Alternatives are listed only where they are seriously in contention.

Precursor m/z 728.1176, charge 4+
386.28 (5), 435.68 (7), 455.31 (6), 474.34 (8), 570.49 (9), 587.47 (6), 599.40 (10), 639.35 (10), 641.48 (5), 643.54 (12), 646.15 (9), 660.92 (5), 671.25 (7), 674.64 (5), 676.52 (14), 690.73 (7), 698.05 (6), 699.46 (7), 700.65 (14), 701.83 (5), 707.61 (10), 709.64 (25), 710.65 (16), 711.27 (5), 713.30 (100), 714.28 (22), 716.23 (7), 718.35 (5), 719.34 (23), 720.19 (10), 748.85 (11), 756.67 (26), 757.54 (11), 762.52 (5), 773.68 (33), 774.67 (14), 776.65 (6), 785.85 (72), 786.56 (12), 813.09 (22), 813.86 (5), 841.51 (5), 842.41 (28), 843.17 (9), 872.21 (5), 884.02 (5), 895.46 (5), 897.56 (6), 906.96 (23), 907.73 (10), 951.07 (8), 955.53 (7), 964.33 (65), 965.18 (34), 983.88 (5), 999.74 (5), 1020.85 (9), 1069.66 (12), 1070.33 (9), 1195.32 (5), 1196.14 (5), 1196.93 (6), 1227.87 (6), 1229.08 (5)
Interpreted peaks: b4 = 474.34, b5 = 587.47, y18 3+ = 713.30, b7 = 773.68, b7 iso1 = 774.67, y13 2+ = 785.85, y21 3+ = 813.09, y14 2+ or a8 = 842.41, y16 2+ = 964.33, y17 2+ = 1020.85
Leading candidate: IM(ox)NVIGEPIDEIGDFVTDHYLPIHR
Estimated confidence: fairly confident, 90%
Modifications: oxidation on M2 | Theoretical neutral mass: 2908.4429 Da | Error: -0.6 ppm | Explained intensity: 41% | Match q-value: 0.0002 | Neutral mass: 2908.441 Da | Stretches of unproven order: I1-V4, G6-E7, D10-I12, G13-R25

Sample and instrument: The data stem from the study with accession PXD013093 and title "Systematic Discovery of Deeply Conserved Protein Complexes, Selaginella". organism=Selaginella moellendorffii. The sample: run type: fraction series; material: green tissue; extract: native protein extract, size exclusion chromatography; fraction: SEC fraction 03. The proteins were cleaved with trypsin. Measurements were performed with Orbitrap Fusion Lumos as the instrument. The fragment scans are low resolution (about ±0.5 m/z).